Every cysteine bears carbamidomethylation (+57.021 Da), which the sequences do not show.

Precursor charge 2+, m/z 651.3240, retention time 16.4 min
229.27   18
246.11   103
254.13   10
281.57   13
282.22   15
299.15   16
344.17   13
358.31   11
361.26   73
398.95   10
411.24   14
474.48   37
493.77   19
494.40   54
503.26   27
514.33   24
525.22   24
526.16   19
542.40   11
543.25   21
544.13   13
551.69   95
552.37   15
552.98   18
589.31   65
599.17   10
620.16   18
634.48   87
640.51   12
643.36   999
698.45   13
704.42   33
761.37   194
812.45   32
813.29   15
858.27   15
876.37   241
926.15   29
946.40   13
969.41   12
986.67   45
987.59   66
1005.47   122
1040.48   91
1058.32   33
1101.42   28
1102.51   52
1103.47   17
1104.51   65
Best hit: TVDPETDQIQR
Confidence: 0.80
Measured neutral mass: 1300.633 Da
Fragment annotation:
514.33 → a5
525.22 → b5-NH3
551.69 → y9^2
643.36 → b6
986.67 → y8
1101.42 → y9

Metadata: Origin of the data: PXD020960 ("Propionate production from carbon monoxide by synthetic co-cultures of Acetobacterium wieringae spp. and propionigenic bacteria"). The study's record names Acetobacterium wieringae and Anaerotignum neopropionicum DSM 3847. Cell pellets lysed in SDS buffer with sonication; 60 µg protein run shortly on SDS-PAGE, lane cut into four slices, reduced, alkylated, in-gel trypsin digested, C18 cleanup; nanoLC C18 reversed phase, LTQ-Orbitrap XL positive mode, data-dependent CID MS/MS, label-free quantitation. Peptides were generated by digestion with trypsin. Acquired with CID fragmentation. Expect fragment mass errors of up to 0.5 m/z.